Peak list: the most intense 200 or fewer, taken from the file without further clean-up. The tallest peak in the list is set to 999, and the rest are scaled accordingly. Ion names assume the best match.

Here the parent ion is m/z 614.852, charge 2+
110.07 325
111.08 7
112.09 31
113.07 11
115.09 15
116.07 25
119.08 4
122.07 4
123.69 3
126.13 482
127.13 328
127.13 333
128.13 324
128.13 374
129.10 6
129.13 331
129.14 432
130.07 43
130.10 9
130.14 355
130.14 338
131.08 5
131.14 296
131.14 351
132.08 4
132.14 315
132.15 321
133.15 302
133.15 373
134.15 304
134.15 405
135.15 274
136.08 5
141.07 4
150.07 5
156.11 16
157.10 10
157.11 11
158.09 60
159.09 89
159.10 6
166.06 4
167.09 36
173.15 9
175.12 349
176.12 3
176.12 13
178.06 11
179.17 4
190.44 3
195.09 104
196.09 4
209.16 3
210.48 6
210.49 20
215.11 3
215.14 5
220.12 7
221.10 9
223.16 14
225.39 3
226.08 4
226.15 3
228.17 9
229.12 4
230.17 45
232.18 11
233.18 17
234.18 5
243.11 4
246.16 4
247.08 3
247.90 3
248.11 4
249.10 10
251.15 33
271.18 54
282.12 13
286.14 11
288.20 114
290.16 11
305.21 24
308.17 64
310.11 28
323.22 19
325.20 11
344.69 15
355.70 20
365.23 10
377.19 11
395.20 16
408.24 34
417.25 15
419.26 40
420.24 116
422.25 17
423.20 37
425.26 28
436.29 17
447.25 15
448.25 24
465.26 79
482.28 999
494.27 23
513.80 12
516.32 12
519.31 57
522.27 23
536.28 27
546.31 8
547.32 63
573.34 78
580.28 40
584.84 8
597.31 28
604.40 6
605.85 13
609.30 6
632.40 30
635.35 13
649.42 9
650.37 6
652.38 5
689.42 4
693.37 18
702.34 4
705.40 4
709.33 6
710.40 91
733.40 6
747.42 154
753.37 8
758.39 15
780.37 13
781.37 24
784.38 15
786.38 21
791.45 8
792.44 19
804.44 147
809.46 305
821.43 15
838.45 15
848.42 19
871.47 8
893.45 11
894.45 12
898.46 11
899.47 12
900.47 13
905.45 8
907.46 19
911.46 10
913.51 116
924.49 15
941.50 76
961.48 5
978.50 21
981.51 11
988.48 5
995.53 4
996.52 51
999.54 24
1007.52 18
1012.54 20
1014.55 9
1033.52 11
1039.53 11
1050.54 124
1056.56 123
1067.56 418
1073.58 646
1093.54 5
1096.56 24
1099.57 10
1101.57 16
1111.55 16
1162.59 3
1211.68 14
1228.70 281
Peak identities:
175.12	y1
288.20	y2
425.26	y3
482.28	y4
597.31	y5
710.40	y6
355.70	y6 2+
809.46	y7
420.24	b1
519.31	b2
632.40	b3
747.42	b4
804.44	b5
941.50	b6
157.11	y1-H2O
158.09	y1-NH3
271.18	y2-NH3
408.24	y3-NH3
465.26	y4-NH3
580.28	y5-NH3
693.37	y6-NH3
791.45	y7-H2O
792.44	y7-NH3
604.40	a3
913.51	a6
605.85	precursor-H2O 2+
1228.70	precursor
167.09	GH-CO internal
195.09	GH internal
223.16	HL-CO internal
229.12	LD internal
251.15	HL internal
286.14	LDG internal
308.17	GHL internal
310.11	DGH internal
423.20	LDGH internal
110.07	immonium H
112.09	immonium R-NH3
305.21	cleaved tag
126.13	reporter ion
127.13	reporter ion
127.13	reporter ion
128.13	reporter ion
128.13	reporter ion
129.13	reporter ion
129.14	reporter ion
130.14	reporter ion
130.14	reporter ion
131.14	reporter ion
131.14	reporter ion
132.14	reporter ion
132.15	reporter ion
133.15	reporter ion
133.15	reporter ion
134.15	reporter ion
134.15	reporter ion
135.15	reporter ion
111.08	immonium H M+1
159.10	y1-NH3 M+1
176.12	y1 M+1
196.09	GH internal M+1
Best candidate: (+304.21)-DVLDGHLR (confidence 99%)
Modifications: a TMTpro tag on the N-terminus
Calculated mass: 1227.6896 Da
Bond coverage: 7 of 7
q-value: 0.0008
Species: Homo sapiens
Neutral mass: 1227.689 Da

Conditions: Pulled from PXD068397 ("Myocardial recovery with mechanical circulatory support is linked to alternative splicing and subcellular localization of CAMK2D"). Taxonomy: Homo sapiens. Protease for the digest: trypsin. MS used: Q Exactive HF-X. The software merged each recognised isotope cluster into one peak at charge 1.